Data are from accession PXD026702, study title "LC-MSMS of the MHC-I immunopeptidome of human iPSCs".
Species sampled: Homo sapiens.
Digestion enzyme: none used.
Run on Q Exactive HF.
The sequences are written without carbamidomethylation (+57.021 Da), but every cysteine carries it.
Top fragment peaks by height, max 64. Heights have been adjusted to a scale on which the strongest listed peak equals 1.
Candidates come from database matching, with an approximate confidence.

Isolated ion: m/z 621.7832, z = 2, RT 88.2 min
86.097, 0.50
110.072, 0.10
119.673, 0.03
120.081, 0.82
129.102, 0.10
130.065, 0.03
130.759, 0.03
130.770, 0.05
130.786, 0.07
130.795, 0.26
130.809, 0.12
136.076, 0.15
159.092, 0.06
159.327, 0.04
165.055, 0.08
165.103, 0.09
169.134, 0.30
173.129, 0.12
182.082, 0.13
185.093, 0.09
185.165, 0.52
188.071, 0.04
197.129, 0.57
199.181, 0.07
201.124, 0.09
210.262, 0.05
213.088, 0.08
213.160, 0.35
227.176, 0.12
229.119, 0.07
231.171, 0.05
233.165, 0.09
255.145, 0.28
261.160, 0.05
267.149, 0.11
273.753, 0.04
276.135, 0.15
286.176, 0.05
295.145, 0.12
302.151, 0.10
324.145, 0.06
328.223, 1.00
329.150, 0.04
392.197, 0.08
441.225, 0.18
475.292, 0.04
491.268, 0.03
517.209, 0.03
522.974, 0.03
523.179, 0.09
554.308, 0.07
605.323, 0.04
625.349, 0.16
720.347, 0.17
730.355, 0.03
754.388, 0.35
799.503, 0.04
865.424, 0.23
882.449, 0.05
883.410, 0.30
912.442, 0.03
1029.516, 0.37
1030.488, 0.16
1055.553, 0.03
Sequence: DPFYDRFPW
Chance of being right: 0.99
Alternative assignments: -
Molecular formula: C62H75N13O15 | Calculated monoisotopic mass: 1241.5506 Da | Mass error: +1.0 ppm | Organism: Homo sapiens | Neutral mass: 1241.552 Da
Fragment annotation:
86.097, 0.50 "?"
110.072, 0.10 "?"
119.673, 0.03 "?"
120.081, 0.82 "F immonium"
129.102, 0.10 "?"
130.065, 0.03 "?"
130.759, 0.03 "?"
130.770, 0.05 "?"
130.786, 0.07 "?"
130.795, 0.26 "?"
130.809, 0.12 "?"
136.076, 0.15 "Y immonium"
159.092, 0.06 "W immonium"
159.327, 0.04 "?"
165.055, 0.08 "?"
165.103, 0.09 "?"
169.134, 0.30 "?"
173.129, 0.12 "?"
182.082, 0.13 "?"
185.093, 0.09 "a2"
185.165, 0.52 "?"
188.071, 0.04 "?"
197.129, 0.57 "?"
199.181, 0.07 "?"
201.124, 0.09 "?"
210.262, 0.05 "?"
213.088, 0.08 "b2"
213.160, 0.35 "?"
227.176, 0.12 "?"
229.119, 0.07 "?"
231.171, 0.05 "?"
233.165, 0.09 "?"
255.145, 0.28 "?"
261.160, 0.05 "?"
267.149, 0.11 "?"
273.753, 0.04 "?"
276.135, 0.15 "?"
286.176, 0.05 "?"
295.145, 0.12 "?"
302.151, 0.10 "y2"
324.145, 0.06 "?"
328.223, 1.00 "?"
329.150, 0.04 "?"
392.197, 0.08 "?"
441.225, 0.18 "?"
475.292, 0.04 "?"
491.268, 0.03 "?"
517.209, 0.03 "?"
522.974, 0.03 "?"
523.179, 0.09 "?"
554.308, 0.07 "?"
605.323, 0.04 "y4"
625.349, 0.16 "?"
720.347, 0.17 "y5"
730.355, 0.03 "?"
754.388, 0.35 "?"
799.503, 0.04 "?"
865.424, 0.23 "?"
882.449, 0.05 "?"
883.410, 0.30 "y6"
912.442, 0.03 "?"
1029.516, 0.37 "?"
1030.488, 0.16 "y7"
1055.553, 0.03 "?"
Further peaks fit a co-eluting peptide: VLFQEALWHV, 2+, precursor 621.34. Ions: b2 213.160, y2 255.145, y3 441.225, y4 554.308, y5 625.349, y6 754.388, y7 882.449, y8 1029.516